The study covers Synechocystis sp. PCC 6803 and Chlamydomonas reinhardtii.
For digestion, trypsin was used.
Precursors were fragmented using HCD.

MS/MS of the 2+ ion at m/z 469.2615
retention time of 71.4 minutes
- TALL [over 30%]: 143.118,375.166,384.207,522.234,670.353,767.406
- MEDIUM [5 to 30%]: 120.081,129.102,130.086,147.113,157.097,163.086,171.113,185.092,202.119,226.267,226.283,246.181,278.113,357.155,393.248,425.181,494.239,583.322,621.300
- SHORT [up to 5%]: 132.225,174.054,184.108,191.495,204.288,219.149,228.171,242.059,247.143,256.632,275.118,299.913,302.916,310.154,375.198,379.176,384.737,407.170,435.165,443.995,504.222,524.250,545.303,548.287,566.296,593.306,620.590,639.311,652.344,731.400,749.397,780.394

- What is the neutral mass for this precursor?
  936.508 Da, i.e. (m/z − 1.00728) × 2.

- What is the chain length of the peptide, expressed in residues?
  Its length is 8 residues.

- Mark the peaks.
  - a2, 143.118
- y6++, 384.207
- y5, 670.353
- y6, 767.406
- internal PSW(+3.99), 375.166
- internal PSW(+3.99)F, 522.234
- b2, 171.113
- y1, 147.113
- y1-NH3, 130.086
- y3, 393.248
- y1-H2O, 129.102
- y4, 583.322
- y2, 246.181
- internal PS-CO, 157.097
- internal PS, 185.092
- internal PSW(+3.99)FV, 621.300
- internal SW(+3.99)F, 425.181
- internal PSW(+3.99)-H2O, 357.155
- internal SW(+3.99), 278.113
- imm(F), 120.081
- y4-NH3, 566.296
- y5-H2O, 652.344
- y6-H2O++, 375.198
- y6-H2O, 749.397
- internal FV-CO, 219.149
- internal SW(+3.99)F-H2O, 407.170
- internal FV, 247.143
- internal SW(+3.99)FV, 524.250
- y2-H2O, 228.171

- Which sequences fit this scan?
  AVPSW(+3.99)FVK
Probability correct: 90%
Not ruled out: none

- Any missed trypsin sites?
  Zero.

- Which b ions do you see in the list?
  b2.

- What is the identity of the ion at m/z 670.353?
  m/z: 670.353 | Ion: y5 | Description: the last 5 residues (SWFVK), charge 1+